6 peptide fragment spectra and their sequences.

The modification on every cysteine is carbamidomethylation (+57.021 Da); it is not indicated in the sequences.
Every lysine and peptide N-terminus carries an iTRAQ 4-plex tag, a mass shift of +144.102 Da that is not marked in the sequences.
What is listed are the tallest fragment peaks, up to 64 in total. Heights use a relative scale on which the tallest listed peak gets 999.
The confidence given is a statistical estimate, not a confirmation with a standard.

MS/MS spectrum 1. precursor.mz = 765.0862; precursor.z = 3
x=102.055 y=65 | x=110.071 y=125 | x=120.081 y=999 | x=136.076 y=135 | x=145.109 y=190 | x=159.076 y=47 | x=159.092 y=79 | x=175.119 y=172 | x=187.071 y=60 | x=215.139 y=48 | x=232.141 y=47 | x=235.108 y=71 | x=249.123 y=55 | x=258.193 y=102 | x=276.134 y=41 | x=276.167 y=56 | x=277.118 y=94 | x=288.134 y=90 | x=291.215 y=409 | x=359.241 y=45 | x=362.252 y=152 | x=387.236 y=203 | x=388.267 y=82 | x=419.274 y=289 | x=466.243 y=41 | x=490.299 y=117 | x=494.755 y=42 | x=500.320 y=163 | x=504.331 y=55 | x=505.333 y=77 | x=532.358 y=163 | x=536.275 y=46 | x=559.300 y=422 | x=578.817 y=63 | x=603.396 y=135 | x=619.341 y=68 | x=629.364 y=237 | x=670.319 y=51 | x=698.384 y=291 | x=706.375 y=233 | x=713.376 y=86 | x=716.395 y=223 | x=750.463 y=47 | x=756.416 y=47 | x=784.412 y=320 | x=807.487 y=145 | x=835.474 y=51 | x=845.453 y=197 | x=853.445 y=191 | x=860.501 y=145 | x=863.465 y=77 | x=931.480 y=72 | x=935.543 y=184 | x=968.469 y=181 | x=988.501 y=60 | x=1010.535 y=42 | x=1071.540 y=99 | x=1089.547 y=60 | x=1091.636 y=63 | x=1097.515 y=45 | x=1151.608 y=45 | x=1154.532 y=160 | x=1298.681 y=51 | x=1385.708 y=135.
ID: WLDPGAFGTLGVGAGFALGAK, 0.99
Ion assignments:
x=102.055 y=65 unknown | x=110.071 y=125 unknown | x=120.081 y=999 Imm-F | x=136.076 y=135 unknown | x=145.109 y=190 whole tag | x=159.076 y=47 int(GT) | x=159.092 y=79 Imm-W | x=175.119 y=172 unknown | x=187.071 y=60 unknown | x=215.139 y=48 int(TL) | x=232.141 y=47 unknown | x=235.108 y=71 unknown | x=249.123 y=55 unknown | x=258.193 y=102 unknown | x=276.134 y=41 int(GAF) | x=276.167 y=56 unknown | x=277.118 y=94 unknown | x=288.134 y=90 unknown | x=291.215 y=409 y1 | x=359.241 y=45 unknown | x=362.252 y=152 y2 | x=387.236 y=203 unknown | x=388.267 y=82 unknown | x=419.274 y=289 y3 | x=466.243 y=41 unknown | x=490.299 y=117 unknown | x=494.755 y=42 unknown | x=500.320 y=163 unknown | x=504.331 y=55 unknown | x=505.333 y=77 unknown | x=532.358 y=163 y4 | x=536.275 y=46 unknown | x=559.300 y=422 b3 | x=578.817 y=63 unknown | x=603.396 y=135 y5 | x=619.341 y=68 unknown | x=629.364 y=237 unknown | x=670.319 y=51 unknown | x=698.384 y=291 unknown | x=706.375 y=233 unknown | x=713.376 y=86 b5 | x=716.395 y=223 unknown | x=750.463 y=47 y6 | x=756.416 y=47 a6 | x=784.412 y=320 b6 | x=807.487 y=145 y7 | x=835.474 y=51 unknown | x=845.453 y=197 unknown | x=853.445 y=191 unknown | x=860.501 y=145 unknown | x=863.465 y=77 unknown | x=931.480 y=72 b7 | x=935.543 y=184 y9 | x=968.469 y=181 unknown | x=988.501 y=60 b8 | x=1010.535 y=42 unknown | x=1071.540 y=99 b9-H2O | x=1089.547 y=60 b9 | x=1091.636 y=63 y11 | x=1097.515 y=45 unknown | x=1151.608 y=45 unknown | x=1154.532 y=160 unknown | x=1298.681 y=51 unknown | x=1385.708 y=135 unknown.

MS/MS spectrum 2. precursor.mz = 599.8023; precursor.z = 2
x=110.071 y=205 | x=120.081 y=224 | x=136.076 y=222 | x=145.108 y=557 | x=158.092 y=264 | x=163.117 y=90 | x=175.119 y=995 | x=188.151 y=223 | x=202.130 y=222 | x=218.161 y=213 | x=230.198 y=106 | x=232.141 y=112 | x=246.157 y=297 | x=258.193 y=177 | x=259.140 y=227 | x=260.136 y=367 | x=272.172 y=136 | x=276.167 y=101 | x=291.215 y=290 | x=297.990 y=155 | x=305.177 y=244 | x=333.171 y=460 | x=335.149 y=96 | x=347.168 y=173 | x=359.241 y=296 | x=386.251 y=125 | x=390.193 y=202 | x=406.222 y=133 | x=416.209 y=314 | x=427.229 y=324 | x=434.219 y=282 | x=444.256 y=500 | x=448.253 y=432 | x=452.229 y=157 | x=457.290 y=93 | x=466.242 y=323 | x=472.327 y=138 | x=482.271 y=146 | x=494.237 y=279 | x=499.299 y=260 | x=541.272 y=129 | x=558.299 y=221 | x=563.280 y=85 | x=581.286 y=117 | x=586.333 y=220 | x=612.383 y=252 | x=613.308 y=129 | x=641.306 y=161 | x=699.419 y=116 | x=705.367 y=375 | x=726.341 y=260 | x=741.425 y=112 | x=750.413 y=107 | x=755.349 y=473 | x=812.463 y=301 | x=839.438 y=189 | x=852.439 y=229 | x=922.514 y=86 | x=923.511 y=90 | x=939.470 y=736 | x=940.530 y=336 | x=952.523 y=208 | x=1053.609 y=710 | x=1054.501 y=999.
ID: DSFFNPATR, 0.99
Ion assignments:
x=110.071 y=205 unknown | x=120.081 y=224 Imm-F | x=136.076 y=222 unknown | x=145.108 y=557 whole tag | x=158.092 y=264 y1-NH3 | x=163.117 y=90 unknown | x=175.119 y=995 y1 | x=188.151 y=223 unknown | x=202.130 y=222 unknown | x=218.161 y=213 unknown | x=230.198 y=106 unknown | x=232.141 y=112 a1 | x=246.157 y=297 unknown | x=258.193 y=177 unknown | x=259.140 y=227 y2-NH3 | x=260.136 y=367 b1 | x=272.172 y=136 unknown | x=276.167 y=101 y2 | x=291.215 y=290 unknown | x=297.990 y=155 unknown | x=305.177 y=244 unknown | x=333.171 y=460 unknown | x=335.149 y=96 unknown | x=347.168 y=173 b2 | x=359.241 y=296 unknown | x=386.251 y=125 unknown | x=390.193 y=202 unknown | x=406.222 y=133 unknown | x=416.209 y=314 unknown | x=427.229 y=324 y4-NH3 | x=434.219 y=282 unknown | x=444.256 y=500 y4 | x=448.253 y=432 unknown | x=452.229 y=157 unknown | x=457.290 y=93 unknown | x=466.242 y=323 a3 | x=472.327 y=138 unknown | x=482.271 y=146 unknown | x=494.237 y=279 b3 | x=499.299 y=260 unknown | x=541.272 y=129 y5-NH3 | x=558.299 y=221 y5 | x=563.280 y=85 unknown | x=581.286 y=117 unknown | x=586.333 y=220 unknown | x=612.383 y=252 unknown | x=613.308 y=129 a4 | x=641.306 y=161 b4 | x=699.419 y=116 unknown | x=705.367 y=375 y6 | x=726.341 y=260 unknown | x=741.425 y=112 unknown | x=750.413 y=107 unknown | x=755.349 y=473 b5 | x=812.463 y=301 unknown | x=839.438 y=189 unknown | x=852.439 y=229 y7 | x=922.514 y=86 unknown | x=923.511 y=90 unknown | x=939.470 y=736 y8 | x=940.530 y=336 unknown | x=952.523 y=208 unknown | x=1053.609 y=710 unknown | x=1054.501 y=999 unknown.

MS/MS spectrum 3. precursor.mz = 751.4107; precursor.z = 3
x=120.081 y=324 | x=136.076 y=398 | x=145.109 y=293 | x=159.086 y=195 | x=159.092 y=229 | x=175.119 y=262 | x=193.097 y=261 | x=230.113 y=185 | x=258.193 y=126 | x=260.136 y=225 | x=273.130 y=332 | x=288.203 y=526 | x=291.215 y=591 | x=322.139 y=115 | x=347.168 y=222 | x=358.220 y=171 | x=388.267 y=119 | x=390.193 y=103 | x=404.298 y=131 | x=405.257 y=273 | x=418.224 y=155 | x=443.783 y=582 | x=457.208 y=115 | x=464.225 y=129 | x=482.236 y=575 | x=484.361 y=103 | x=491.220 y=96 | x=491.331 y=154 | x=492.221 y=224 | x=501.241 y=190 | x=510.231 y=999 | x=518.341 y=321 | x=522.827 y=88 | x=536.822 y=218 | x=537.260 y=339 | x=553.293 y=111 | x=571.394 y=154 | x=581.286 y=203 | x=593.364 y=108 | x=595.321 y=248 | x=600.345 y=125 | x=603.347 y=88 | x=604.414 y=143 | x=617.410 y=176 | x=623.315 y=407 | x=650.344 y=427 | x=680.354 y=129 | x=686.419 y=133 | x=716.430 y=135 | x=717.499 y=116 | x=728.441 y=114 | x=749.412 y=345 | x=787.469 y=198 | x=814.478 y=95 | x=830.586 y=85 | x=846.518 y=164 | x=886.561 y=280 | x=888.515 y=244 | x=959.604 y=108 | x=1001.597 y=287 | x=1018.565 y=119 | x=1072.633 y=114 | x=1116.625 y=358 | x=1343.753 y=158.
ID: NMFLVGEGDSVITQVLNK, 0.99
Ion assignments:
x=120.081 y=324 Imm-F | x=136.076 y=398 unknown | x=145.109 y=293 whole tag | x=159.086 y=195 unknown | x=159.092 y=229 unknown | x=175.119 y=262 unknown | x=193.097 y=261 unknown | x=230.113 y=185 unknown | x=258.193 y=126 unknown | x=260.136 y=225 unknown | x=273.130 y=332 unknown | x=288.203 y=526 unknown | x=291.215 y=591 y1 | x=322.139 y=115 unknown | x=347.168 y=222 unknown | x=358.220 y=171 unknown | x=388.267 y=119 unknown | x=390.193 y=103 b2 | x=404.298 y=131 unknown | x=405.257 y=273 y2 | x=418.224 y=155 unknown | x=443.783 y=582 unknown | x=457.208 y=115 unknown | x=464.225 y=129 unknown | x=482.236 y=575 unknown | x=484.361 y=103 unknown | x=491.220 y=96 unknown | x=491.331 y=154 unknown | x=492.221 y=224 unknown | x=501.241 y=190 unknown | x=510.231 y=999 unknown | x=518.341 y=321 y3 | x=522.827 y=88 unknown | x=536.822 y=218 unknown | x=537.260 y=339 b3 | x=553.293 y=111 unknown | x=571.394 y=154 unknown | x=581.286 y=203 unknown | x=593.364 y=108 unknown | x=595.321 y=248 unknown | x=600.345 y=125 unknown | x=603.347 y=88 unknown | x=604.414 y=143 unknown | x=617.410 y=176 y4 | x=623.315 y=407 unknown | x=650.344 y=427 b4 | x=680.354 y=129 unknown | x=686.419 y=133 unknown | x=716.430 y=135 unknown | x=717.499 y=116 unknown | x=728.441 y=114 y5-NH3 | x=749.412 y=345 b5 | x=787.469 y=198 unknown | x=814.478 y=95 unknown | x=830.586 y=85 unknown | x=846.518 y=164 y6 | x=886.561 y=280 unknown | x=888.515 y=244 unknown | x=959.604 y=108 y7 | x=1001.597 y=287 unknown | x=1018.565 y=119 unknown | x=1072.633 y=114 unknown | x=1116.625 y=358 unknown | x=1343.753 y=158 unknown.

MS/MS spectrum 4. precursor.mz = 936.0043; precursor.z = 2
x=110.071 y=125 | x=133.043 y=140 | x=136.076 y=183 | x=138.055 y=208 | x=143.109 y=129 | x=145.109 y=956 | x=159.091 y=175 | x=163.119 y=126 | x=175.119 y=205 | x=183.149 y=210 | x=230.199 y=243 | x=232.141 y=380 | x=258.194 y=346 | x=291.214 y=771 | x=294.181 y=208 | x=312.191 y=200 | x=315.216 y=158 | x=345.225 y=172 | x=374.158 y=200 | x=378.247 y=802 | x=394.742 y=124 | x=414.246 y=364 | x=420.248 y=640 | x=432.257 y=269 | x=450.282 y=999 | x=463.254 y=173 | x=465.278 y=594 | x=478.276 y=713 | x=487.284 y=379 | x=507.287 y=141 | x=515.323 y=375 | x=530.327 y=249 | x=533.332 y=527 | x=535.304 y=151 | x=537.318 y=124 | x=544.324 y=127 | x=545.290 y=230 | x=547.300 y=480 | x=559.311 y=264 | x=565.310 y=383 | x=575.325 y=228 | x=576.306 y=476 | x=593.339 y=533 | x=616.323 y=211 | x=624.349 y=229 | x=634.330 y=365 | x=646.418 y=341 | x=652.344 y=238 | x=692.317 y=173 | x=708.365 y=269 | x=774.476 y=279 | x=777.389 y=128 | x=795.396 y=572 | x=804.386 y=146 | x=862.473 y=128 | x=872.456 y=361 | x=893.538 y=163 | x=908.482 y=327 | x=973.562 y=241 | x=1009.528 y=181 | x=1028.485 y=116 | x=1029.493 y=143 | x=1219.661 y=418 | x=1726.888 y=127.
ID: IGYSSPLTLSDQSSK, 0.99
Ion assignments:
x=110.071 y=125 unknown | x=133.043 y=140 unknown | x=136.076 y=183 Imm-Y | x=138.055 y=208 unknown | x=143.109 y=129 unknown | x=145.109 y=956 whole tag | x=159.091 y=175 unknown | x=163.119 y=126 unknown | x=175.119 y=205 unknown | x=183.149 y=210 unknown | x=230.199 y=243 a1 | x=232.141 y=380 unknown | x=258.194 y=346 b1 | x=291.214 y=771 y1 | x=294.181 y=208 int(PLT-H2O) | x=312.191 y=200 int(PLT) | x=315.216 y=158 b2 | x=345.225 y=172 unknown | x=374.158 y=200 unknown | x=378.247 y=802 y2 | x=394.742 y=124 unknown | x=414.246 y=364 unknown | x=420.248 y=640 unknown | x=432.257 y=269 unknown | x=450.282 y=999 a3 | x=463.254 y=173 unknown | x=465.278 y=594 y3 | x=478.276 y=713 b3 | x=487.284 y=379 unknown | x=507.287 y=141 unknown | x=515.323 y=375 unknown | x=530.327 y=249 unknown | x=533.332 y=527 unknown | x=535.304 y=151 unknown | x=537.318 y=124 a4 | x=544.324 y=127 unknown | x=545.290 y=230 unknown | x=547.300 y=480 b4-H2O | x=559.311 y=264 unknown | x=565.310 y=383 b4 | x=575.325 y=228 y4-H2O | x=576.306 y=476 y4-NH3 | x=593.339 y=533 y4 | x=616.323 y=211 unknown | x=624.349 y=229 a5 | x=634.330 y=365 b5-H2O | x=646.418 y=341 unknown | x=652.344 y=238 b5 | x=692.317 y=173 unknown | x=708.365 y=269 y5 | x=774.476 y=279 unknown | x=777.389 y=128 y6-H2O | x=795.396 y=572 y6 | x=804.386 y=146 unknown | x=862.473 y=128 b7 | x=872.456 y=361 unknown | x=893.538 y=163 unknown | x=908.482 y=327 y7 | x=973.562 y=241 unknown | x=1009.528 y=181 y8 | x=1028.485 y=116 unknown | x=1029.493 y=143 unknown | x=1219.661 y=418 y10 | x=1726.888 y=127 unknown.

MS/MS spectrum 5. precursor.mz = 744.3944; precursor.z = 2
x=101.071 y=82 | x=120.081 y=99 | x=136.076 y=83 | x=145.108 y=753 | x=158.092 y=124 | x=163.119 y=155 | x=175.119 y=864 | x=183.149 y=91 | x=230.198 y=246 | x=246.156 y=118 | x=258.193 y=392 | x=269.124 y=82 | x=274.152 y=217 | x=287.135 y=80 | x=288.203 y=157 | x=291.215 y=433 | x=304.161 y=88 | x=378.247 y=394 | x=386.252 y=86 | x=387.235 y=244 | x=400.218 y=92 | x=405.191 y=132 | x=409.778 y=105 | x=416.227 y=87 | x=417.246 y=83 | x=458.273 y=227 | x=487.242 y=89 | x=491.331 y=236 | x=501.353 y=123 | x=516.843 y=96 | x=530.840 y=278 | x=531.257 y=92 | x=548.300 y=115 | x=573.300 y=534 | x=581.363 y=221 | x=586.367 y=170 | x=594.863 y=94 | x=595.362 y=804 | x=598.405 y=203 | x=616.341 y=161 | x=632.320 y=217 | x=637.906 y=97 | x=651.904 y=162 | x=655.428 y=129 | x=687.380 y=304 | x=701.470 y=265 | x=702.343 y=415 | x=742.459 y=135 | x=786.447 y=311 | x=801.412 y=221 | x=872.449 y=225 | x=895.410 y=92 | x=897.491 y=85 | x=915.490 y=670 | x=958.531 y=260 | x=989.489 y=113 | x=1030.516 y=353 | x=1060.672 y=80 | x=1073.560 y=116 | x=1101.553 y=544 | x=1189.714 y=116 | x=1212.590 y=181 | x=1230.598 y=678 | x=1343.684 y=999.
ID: LEADEVAAQLER, 0.99
Ion assignments:
x=101.071 y=82 Imm-Q | x=120.081 y=99 unknown | x=136.076 y=83 unknown | x=145.108 y=753 whole tag | x=158.092 y=124 y1-NH3 | x=163.119 y=155 unknown | x=175.119 y=864 y1 | x=183.149 y=91 unknown | x=230.198 y=246 a1 | x=246.156 y=118 unknown | x=258.193 y=392 b1 | x=269.124 y=82 unknown | x=274.152 y=217 unknown | x=287.135 y=80 y2-NH3 | x=288.203 y=157 unknown | x=291.215 y=433 unknown | x=304.161 y=88 y2 | x=378.247 y=394 unknown | x=386.252 y=86 unknown | x=387.235 y=244 b2 | x=400.218 y=92 y3-NH3 | x=405.191 y=132 unknown | x=409.778 y=105 unknown | x=416.227 y=87 unknown | x=417.246 y=83 y3 | x=458.273 y=227 b3 | x=487.242 y=89 unknown | x=491.331 y=236 unknown | x=501.353 y=123 unknown | x=516.843 y=96 unknown | x=530.840 y=278 unknown | x=531.257 y=92 unknown | x=548.300 y=115 unknown | x=573.300 y=534 b4 | x=581.363 y=221 unknown | x=586.367 y=170 unknown | x=594.863 y=94 unknown | x=595.362 y=804 unknown | x=598.405 y=203 unknown | x=616.341 y=161 y5 | x=632.320 y=217 unknown | x=637.906 y=97 unknown | x=651.904 y=162 unknown | x=655.428 y=129 unknown | x=687.380 y=304 y6 | x=701.470 y=265 unknown | x=702.343 y=415 b5 | x=742.459 y=135 unknown | x=786.447 y=311 y7 | x=801.412 y=221 b6 | x=872.449 y=225 b7 | x=895.410 y=92 unknown | x=897.491 y=85 unknown | x=915.490 y=670 y8 | x=958.531 y=260 unknown | x=989.489 y=113 unknown | x=1030.516 y=353 y9 | x=1060.672 y=80 unknown | x=1073.560 y=116 unknown | x=1101.553 y=544 y10 | x=1189.714 y=116 unknown | x=1212.590 y=181 y11-H2O | x=1230.598 y=678 y11 | x=1343.684 y=999 unknown.

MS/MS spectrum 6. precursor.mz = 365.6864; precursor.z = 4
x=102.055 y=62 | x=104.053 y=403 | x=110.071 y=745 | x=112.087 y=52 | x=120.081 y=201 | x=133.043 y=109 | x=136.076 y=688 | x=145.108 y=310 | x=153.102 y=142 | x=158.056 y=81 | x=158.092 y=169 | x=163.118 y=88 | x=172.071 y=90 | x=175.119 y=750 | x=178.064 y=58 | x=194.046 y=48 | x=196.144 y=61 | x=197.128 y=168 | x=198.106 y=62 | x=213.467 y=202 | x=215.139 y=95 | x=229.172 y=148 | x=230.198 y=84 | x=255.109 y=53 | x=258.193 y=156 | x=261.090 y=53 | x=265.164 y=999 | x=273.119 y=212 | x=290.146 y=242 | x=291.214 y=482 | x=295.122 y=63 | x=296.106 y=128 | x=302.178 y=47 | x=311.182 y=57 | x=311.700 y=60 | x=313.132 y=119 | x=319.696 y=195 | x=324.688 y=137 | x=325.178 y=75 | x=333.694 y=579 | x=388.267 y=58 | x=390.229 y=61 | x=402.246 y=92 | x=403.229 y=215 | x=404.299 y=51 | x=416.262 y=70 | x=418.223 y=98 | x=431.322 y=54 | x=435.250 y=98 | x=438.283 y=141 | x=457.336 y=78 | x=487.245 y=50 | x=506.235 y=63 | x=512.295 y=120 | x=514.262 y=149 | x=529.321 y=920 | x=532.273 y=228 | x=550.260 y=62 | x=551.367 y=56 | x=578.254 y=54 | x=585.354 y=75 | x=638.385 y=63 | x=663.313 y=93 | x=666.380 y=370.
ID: RLDHMMEIDR, 0.99
Ion assignments:
x=102.055 y=62 Imm-E | x=104.053 y=403 Imm-M | x=110.071 y=745 Imm-H | x=112.087 y=52 Imm-R-NH3 | x=120.081 y=201 unknown | x=133.043 y=109 unknown | x=136.076 y=688 unknown | x=145.108 y=310 whole tag | x=153.102 y=142 unknown | x=158.056 y=81 unknown | x=158.092 y=169 y1-NH3 | x=163.118 y=88 unknown | x=172.071 y=90 unknown | x=175.119 y=750 y1 | x=178.064 y=58 unknown | x=194.046 y=48 unknown | x=196.144 y=61 unknown | x=197.128 y=168 unknown | x=198.106 y=62 unknown | x=213.467 y=202 unknown | x=215.139 y=95 unknown | x=229.172 y=148 unknown | x=230.198 y=84 unknown | x=255.109 y=53 unknown | x=258.193 y=156 unknown | x=261.090 y=53 int(ME) | x=265.164 y=999 b3 2+ | x=273.119 y=212 y2-NH3 | x=290.146 y=242 y2 | x=291.214 y=482 unknown | x=295.122 y=63 unknown | x=296.106 y=128 unknown | x=302.178 y=47 unknown | x=311.182 y=57 unknown | x=311.700 y=60 unknown | x=313.132 y=119 unknown | x=319.696 y=195 unknown | x=324.688 y=137 b4-H2O 2+ | x=325.178 y=75 b4-NH3 2+ | x=333.694 y=579 b4 2+ | x=388.267 y=58 unknown | x=390.229 y=61 unknown | x=402.246 y=92 unknown | x=403.229 y=215 y3 | x=404.299 y=51 unknown | x=416.262 y=70 unknown | x=418.223 y=98 unknown | x=431.322 y=54 unknown | x=435.250 y=98 unknown | x=438.283 y=141 unknown | x=457.336 y=78 unknown | x=487.245 y=50 precursor 3+ | x=506.235 y=63 unknown | x=512.295 y=120 b3-NH3 | x=514.262 y=149 y4-H2O | x=529.321 y=920 b3 | x=532.273 y=228 y4 | x=550.260 y=62 unknown | x=551.367 y=56 unknown | x=578.254 y=54 unknown | x=585.354 y=75 unknown | x=638.385 y=63 a4 | x=663.313 y=93 y5 | x=666.380 y=370 b4.

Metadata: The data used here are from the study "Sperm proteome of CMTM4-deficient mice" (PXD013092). The specimen is from Mus musculus. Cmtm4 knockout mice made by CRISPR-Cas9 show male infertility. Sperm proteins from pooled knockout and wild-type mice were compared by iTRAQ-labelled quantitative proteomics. Sample details: material: sperm; itraq mix: Cmtm4 knockout and wild type. Digestion was done with trypsin. The measurements were made on Q Exactive.